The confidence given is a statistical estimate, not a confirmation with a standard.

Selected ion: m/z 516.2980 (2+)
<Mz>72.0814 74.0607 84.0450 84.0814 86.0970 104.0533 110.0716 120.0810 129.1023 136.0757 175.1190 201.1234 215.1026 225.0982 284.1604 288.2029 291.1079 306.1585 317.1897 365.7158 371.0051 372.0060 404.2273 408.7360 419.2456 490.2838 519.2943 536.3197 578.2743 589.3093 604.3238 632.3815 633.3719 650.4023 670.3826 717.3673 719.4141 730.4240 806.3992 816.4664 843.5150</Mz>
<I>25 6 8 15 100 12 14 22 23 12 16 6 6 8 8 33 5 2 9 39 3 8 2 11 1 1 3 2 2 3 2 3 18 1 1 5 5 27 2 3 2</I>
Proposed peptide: TSLPPTFIR
Estimated confidence: 99%
Lower-ranked matches: nothing close
Elemental formula: C48H78N12O13
Theoretical neutral mass: 1030.5811 Da
Precursor mass error: +0.3 ppm
Taxon: Mus musculus
Precursor neutral mass: 1030.581 Da
What each peak is:
74.0607	a1
86.0970	imm(L/I)
120.0810	imm(F)
175.1190	y1
201.1234	SL internal
284.1604	b3-H2O
288.2029	y2
317.1897	y5^2
365.7158	y6^2
519.2943	y4-NH3
536.3197	y4
633.3719	y5
730.4240	y6
843.5150	y7

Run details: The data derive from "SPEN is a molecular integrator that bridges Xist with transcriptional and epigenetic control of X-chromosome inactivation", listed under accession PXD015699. The material is from Mus musculus. Experimental condition: material: nuclear extract; extract: GFP-trap immunoprecipitate. Digestion protease: trypsin. Fragment spectra were generated by HCD and measured on Q Exactive HF-X.